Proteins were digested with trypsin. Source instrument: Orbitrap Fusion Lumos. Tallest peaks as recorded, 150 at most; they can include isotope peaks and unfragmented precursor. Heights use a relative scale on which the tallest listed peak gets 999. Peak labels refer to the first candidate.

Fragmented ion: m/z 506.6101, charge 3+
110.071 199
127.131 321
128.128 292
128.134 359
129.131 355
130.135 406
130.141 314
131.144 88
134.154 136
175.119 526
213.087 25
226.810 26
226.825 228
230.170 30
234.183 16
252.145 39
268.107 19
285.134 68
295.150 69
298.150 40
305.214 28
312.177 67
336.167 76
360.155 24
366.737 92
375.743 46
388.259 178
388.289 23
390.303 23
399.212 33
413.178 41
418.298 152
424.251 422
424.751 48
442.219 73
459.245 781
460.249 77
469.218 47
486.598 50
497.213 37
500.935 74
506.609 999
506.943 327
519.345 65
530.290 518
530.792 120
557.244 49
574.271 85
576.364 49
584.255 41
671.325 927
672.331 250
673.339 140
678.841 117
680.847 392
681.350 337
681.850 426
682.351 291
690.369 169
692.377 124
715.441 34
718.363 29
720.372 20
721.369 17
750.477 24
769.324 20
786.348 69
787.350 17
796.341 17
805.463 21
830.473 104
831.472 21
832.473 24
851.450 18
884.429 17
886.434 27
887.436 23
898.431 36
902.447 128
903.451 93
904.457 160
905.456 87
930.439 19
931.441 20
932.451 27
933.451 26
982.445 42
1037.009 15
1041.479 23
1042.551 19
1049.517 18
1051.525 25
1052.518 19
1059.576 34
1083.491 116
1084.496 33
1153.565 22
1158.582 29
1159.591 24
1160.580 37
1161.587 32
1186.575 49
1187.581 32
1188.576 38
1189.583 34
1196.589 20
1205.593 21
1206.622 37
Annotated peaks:
* 175.119 = y1 +R
* 312.177 = y2 +H
* 459.245 = y3 +F
* 574.271 = y4 +D
* 671.325 = y5 +P
* 336.167 = y5(2+)
* 786.348 = y6 +D
* 418.298 = b1 +(+304.21)-L
* 519.345 = b2 +T
* 576.364 = b3 +G
* 366.737 = b4(2+) +R
* 424.251 = b5(2+) +D
* 1059.576 = b7 +PD
* 530.290 = b7(2+)
* 295.150 = y2-NH3
* 442.219 = y3-NH3
* 557.244 = y4-NH3
* 769.324 = y6-NH3
* 982.445 = y8-NH3
* 1083.491 = y9-NH3
* 715.441 = b4-NH3
* 830.473 = b5-NH3
* 1042.551 = b7-NH3
* 390.303 = a1
* 500.935 = p-NH3(3+)
* 506.609 = p(3+)
* 213.087 = internal-DP
* 285.134 = internal-FH
* 360.155 = internal-PDF
* 497.213 = internal-PDFH
* 110.071 = imm H
* 305.214 = tag ion
* 127.131 = tag reporter
* 128.128 = tag reporter
* 128.134 = tag reporter
* 129.131 = tag reporter
* 130.135 = tag reporter
* 130.141 = tag reporter
* 131.144 = tag reporter
* 134.154 = tag reporter
* 424.751 = b5(2+) iso1
* 460.249 = y3 iso1
* 506.943 = p(3+) iso1
* 530.792 = b7(2+) iso1
* 672.331 = y5 iso1
* 673.339 = y5 iso2
* 787.350 = y6 iso1
* 831.472 = b5-NH3 iso1
* 1084.496 = y9-NH3 iso1
Likeliest peptide: (+304.21)-LTGRDPDFHR
Probability correct: 99%
Modified residues: a TMTpro tag on the N-terminus
Molecular formula: C60[13C]7H105N19[15N]2O19
Calculated mass: 1516.8071 Da
Matched intensity: 70%
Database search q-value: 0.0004
Stretches of unproven order: none